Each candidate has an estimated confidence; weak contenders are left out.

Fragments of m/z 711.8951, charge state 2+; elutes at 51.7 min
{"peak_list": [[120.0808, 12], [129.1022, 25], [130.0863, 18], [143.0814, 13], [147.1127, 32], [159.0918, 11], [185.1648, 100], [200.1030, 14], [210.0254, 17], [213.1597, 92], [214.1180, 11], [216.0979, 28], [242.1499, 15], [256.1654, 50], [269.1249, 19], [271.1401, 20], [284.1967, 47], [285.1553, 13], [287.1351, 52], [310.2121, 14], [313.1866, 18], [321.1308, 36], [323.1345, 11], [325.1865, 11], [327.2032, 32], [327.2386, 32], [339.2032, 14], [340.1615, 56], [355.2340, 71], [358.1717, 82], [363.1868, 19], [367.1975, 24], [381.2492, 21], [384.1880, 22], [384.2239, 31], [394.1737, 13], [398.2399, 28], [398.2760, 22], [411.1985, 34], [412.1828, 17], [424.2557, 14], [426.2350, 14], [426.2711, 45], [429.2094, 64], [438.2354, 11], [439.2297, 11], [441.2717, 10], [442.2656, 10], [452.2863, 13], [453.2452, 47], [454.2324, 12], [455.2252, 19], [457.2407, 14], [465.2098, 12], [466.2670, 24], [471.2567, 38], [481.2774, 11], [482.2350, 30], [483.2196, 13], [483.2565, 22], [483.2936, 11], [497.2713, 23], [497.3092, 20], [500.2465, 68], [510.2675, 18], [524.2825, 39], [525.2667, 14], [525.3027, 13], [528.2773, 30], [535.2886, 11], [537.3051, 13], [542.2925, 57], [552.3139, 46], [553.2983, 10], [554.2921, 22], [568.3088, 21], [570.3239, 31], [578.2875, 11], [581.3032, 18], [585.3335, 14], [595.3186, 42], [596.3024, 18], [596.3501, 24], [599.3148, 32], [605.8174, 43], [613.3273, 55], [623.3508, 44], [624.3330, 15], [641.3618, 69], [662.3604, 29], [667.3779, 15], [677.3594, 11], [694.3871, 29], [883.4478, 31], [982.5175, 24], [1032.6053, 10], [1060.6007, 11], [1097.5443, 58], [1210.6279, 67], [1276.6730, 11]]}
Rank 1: no reliable match
Observed mass: 1421.776 Da

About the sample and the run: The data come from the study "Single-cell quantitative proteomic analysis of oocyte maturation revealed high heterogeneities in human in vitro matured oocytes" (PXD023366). The sample derives from Homo sapiens. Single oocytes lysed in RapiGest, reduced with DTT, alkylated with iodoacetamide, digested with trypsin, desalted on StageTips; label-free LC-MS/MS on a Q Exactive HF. Digested with trypsin. Instrument: Q Exactive HF; fragmentation: HCD.